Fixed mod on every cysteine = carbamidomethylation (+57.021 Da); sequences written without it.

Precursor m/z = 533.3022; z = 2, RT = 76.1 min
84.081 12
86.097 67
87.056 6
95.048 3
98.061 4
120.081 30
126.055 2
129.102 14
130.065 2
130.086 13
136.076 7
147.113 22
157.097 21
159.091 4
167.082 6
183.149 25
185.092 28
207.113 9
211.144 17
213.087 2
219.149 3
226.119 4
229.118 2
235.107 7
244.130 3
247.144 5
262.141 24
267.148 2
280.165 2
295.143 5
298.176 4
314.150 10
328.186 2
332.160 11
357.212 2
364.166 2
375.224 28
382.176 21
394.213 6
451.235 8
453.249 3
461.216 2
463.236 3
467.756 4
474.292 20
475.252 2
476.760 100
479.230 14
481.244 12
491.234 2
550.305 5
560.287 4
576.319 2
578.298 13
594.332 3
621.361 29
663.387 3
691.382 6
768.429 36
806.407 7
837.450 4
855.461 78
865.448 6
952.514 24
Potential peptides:
  LPSFFVLDK 99%
Mods: none
Formula: C53H80N10O13
Theoretical neutral mass: 1064.5906 Da
Matched intensity: 90%
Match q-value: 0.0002
Source protein: Uncharacterized protein (PBR_1968, D8DWD8)
Residues: 195-203
Species: Segatella baroniae
Precursor neutral mass: 1064.590 Da
Residues whose order the peaks leave open: none
Annotation: {"immonium K-NH3": 84.08, "immonium L/I": 86.10, "immonium F": 120.08, "y1-H2O": 129.10, "y1-NH3": 130.09, "y1": 147.11, "internal-PS-CO": 157.10, "internal-PS-H2O": 167.08, "a2": 183.15, "internal-PS": 185.09, "internal-SF-CO": 207.11, "b2": 211.14, "internal-FV-CO": 219.15, "internal-LD": 229.12, "internal-SF": 235.11, "y2-H2O": 244.13, "internal-FV": 247.14, "y2": 262.14, "internal-FF-CO": 267.15, "b3-H2O": 280.17, "internal-FF": 295.14, "b3": 298.18, "internal-PSF-H2O": 314.15, "internal-VLD": 328.19, "internal-PSF": 332.16, "y3-H2O": 357.21, "internal-SFF-H2O": 364.17, "y3": 375.22, "internal-SFF": 382.18, "internal-FFV": 394.21, "y8-H2O++": 467.76, "y4": 474.29, "internal-FVLD": 475.25, "y8++": 476.76, "internal-PSFF": 479.23, "internal-SFFV": 481.24, "internal-PSFFV": 578.30, "y5": 621.36, "a6": 663.39, "b6": 691.38, "y6": 768.43, "y7-H2O": 837.45, "y7": 855.46, "y8": 952.51}

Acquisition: The sample comes from Segatella baroniae B14. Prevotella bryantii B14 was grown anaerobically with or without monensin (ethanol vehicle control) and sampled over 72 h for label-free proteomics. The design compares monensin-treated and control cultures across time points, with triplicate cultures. Sample conditions: strain: B14; material: cells; medium: M2-B. Protein digestion was performed with trypsin. The spectra come from Q Exactive HF, and fragmentation was by HCD.